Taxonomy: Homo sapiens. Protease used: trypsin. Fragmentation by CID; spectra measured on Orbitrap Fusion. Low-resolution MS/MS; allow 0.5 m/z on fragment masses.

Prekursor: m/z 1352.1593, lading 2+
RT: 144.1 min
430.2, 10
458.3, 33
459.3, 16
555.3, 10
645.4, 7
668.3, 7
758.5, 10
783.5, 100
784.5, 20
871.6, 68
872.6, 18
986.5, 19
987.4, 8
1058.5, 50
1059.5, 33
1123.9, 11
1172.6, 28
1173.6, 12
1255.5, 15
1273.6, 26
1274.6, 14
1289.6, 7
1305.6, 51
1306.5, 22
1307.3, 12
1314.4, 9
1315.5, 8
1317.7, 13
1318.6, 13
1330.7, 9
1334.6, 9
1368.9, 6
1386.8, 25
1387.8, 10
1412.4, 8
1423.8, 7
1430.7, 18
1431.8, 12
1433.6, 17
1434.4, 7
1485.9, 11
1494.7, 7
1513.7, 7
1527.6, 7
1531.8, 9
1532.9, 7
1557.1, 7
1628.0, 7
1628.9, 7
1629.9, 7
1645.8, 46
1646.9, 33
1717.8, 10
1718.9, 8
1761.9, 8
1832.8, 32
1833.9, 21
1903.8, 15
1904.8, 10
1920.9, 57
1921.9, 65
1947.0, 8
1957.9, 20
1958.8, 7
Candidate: (tmt)-DIPLDC(cam)DC(cam)VLTGEDILGEVANR
ID confidence: 0.99
Lower-ranked matches: none
Matched intensity: 79%
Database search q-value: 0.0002
Protein: Microtubule-actin cross-linking factor 1, isoforms 6/7 (MACF1, O94854)
Location: 413-434
Protein's organism: Homo sapiens
Measured neutral mass: 2702.304 Da
Residues the ladder does not order: D1-I2, C6-D7, G12-E13, G17-E18, V19-R22
Peaks accounted for:
459.3 → y4
645.4 → y6
758.5 → y7
871.6 → y8
986.5 → y9
1172.6 → y11
1273.6 → y12
1386.8 → y13
1485.9 → y14
1645.8 → y15
1920.9 → y17
1123.9 → y20++
458.3 → b2
555.3 → b3
668.3 → b4
783.5 → b5
1058.5 → b7
1317.7 → b9
1430.7 → b10
1531.8 → b11
1717.8 → b13
1832.8 → b14
1368.9 → y13-H2O
1628.0 → y15-H2O
1903.8 → y17-NH3
1513.7 → b11-H2O
430.2 → a2
1289.6 → a9
784.5 → b5 isotope
872.6 → y8 isotope
987.4 → y9 isotope
1059.5 → b7 isotope
1173.6 → y11 isotope
1274.6 → y12 isotope
1318.6 → b9 isotope
1387.8 → y13 isotope
1431.8 → b10 isotope
1532.9 → b11 isotope
1646.9 → y15 isotope
1718.9 → b13 isotope
1833.9 → b14 isotope
1904.8 → y17-NH3 isotope
1921.9 → y17 isotope